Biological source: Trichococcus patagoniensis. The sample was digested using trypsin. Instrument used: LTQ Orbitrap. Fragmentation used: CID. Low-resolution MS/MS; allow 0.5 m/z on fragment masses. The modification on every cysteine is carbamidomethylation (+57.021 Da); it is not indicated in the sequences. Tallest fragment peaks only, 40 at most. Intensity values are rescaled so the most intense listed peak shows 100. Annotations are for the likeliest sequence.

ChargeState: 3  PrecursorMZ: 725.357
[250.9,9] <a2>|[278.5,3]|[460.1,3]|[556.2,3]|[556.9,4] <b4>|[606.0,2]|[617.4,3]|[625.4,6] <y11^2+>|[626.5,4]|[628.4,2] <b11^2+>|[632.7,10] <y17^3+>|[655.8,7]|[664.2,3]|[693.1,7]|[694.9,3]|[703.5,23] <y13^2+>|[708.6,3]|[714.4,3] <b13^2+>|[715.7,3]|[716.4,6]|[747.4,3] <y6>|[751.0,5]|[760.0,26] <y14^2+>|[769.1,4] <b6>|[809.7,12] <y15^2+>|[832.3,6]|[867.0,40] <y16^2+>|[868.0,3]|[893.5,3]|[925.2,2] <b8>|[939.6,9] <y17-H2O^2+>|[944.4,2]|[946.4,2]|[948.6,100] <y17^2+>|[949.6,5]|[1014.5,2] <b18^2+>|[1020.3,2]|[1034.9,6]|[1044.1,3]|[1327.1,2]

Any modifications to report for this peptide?
No, none.

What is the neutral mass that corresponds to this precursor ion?
M = (m/z − 1.00728) × 3 = 2173.049 Da.

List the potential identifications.
DYYDVLGVSKDATDDEIKK, probability 0.99

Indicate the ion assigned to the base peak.
Peak m/z 948.6 -> y17^2+: the last 17 residues (YDVLGVSKDATDDEIKK), charge 2+.

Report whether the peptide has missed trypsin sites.
2 left uncut: after K10 and K18.